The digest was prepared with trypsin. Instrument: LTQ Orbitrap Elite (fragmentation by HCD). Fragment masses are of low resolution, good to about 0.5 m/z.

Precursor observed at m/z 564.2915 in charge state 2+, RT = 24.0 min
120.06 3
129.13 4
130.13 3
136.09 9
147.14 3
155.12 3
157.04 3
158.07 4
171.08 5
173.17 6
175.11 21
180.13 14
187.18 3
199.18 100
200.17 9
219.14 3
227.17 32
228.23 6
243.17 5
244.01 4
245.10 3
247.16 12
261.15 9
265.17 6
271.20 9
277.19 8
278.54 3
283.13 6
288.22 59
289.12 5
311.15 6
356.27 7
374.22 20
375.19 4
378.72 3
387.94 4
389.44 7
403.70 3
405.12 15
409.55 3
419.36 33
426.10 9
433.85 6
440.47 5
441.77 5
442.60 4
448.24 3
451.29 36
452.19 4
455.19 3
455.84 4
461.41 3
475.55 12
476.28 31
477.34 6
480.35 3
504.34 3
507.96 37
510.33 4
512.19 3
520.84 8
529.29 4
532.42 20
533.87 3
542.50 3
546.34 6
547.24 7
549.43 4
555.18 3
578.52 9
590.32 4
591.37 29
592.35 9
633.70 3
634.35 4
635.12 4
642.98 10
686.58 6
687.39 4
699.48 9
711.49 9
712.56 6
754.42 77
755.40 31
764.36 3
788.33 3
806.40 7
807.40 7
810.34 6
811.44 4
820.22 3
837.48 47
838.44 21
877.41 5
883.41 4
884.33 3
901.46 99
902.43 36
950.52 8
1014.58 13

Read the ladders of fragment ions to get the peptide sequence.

For precursor m/z 564.2915 and charge 2+: neutral mass 1126.568 Da.

y series, read from the C-terminus, beginning at water plus a proton (19.018):
y1 175.11: +156.09 = R
y2 288.22: +113.11 = L/I
y4 476.28: +188.06 = a gap that may be G + M, or S + T (this step gives no order)
y5 591.37: +115.09 = D
y6 754.42: +163.05 = Y
y7 901.46: +147.04 = a gap consistent with F, or M(+15.99)
y8 1014.58: +113.12 = L/I
The gap from the last y ion to the whole peptide (MH+) is 113.00, which corresponds to L/I

The b series is read from the N-terminus and starts from a proton (1.007):
b2 227.17: +226.16 = a gap that may be E + P, or L/I + L/I (this step gives no order)
b3 374.22: +147.05 = a gap consistent with F, or M(+15.99)

What the steps support is LL[gap 147.05]YD[gap 188.06]LR; they leave the rest open. Any L could be I.

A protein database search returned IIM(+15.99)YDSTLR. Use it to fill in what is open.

147.05 = M(+15.99) (calculated 147.035)
188.06 = ST (calculated 188.080)
The peptide's calculated mass is 1126.569 Da.

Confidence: 99%
Interpreted peaks: 136.09 [Imm-Y] | 158.07 [y1-NH3] | 175.11 [y1] | 199.18 [a2] | 227.17 [b2] | 271.20 [y2-NH3] | 288.22 [y2] | 356.27 [b3-H2O] | 374.22 [b3] | 375.19 [b3 iso1] | 451.29 [y7++] | 476.28 [y4] | 477.34 [y4 iso1] | 507.96 [y8++] | 591.37 [y5] | 592.35 [y5 iso1] | 634.35 [b5-H2O] | 754.42 [y6] | 755.40 [y6 iso1] | 883.41 [y7-H2O] | 901.46 [y7] | 902.43 [y7 iso1] | 1014.58 [y8]